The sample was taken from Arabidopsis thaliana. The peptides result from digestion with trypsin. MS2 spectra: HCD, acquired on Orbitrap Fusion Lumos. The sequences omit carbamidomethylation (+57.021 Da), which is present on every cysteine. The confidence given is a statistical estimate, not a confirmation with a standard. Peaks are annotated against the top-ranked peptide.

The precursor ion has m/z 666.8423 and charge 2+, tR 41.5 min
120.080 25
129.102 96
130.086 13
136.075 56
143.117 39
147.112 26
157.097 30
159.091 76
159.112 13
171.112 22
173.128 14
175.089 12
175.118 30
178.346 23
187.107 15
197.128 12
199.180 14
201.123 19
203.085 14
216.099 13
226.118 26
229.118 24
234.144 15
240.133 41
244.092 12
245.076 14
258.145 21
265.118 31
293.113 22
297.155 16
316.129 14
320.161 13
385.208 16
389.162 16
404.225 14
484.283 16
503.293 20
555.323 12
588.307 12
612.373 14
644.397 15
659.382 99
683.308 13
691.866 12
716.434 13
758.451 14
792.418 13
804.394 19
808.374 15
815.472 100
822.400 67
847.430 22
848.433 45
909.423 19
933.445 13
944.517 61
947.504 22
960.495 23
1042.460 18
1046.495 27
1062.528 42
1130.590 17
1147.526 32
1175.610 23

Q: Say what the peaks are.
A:
* 175.118 = y1 +R
* 404.225 = y4 +ASA
* 503.293 = y5 +V
* 659.382 = y7 +GV
* 758.451 = y8 +V
* 815.472 = y9 +G
* 944.517 = y10 +E
* 1130.590 = y11 +W
* 203.085 = b2 +MA
* 389.162 = b3 +W
* 175.089 = a2
* 240.133 = int(VAS-18)
* 258.145 = int(VAS)
* 159.091 = imm W

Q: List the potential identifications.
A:
* MAWEGVGVVASAR: 0.99

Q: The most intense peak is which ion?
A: The peak at m/z 815.472 comes from y9, that is, the last 9 residues (GVGVVASAR), charge 1+.

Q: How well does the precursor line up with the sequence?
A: The theoretical m/z is 666.8401, which gives an error of +3.3 ppm.

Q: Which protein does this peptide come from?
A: Nucleoside diphosphate kinase II, chloroplastic (NDPK2, O64903), residues 155 to 167; number of other genes with the same peptide: 1.

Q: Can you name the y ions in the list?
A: y1, y4, y5, y7, y8, y9, y10 and y11.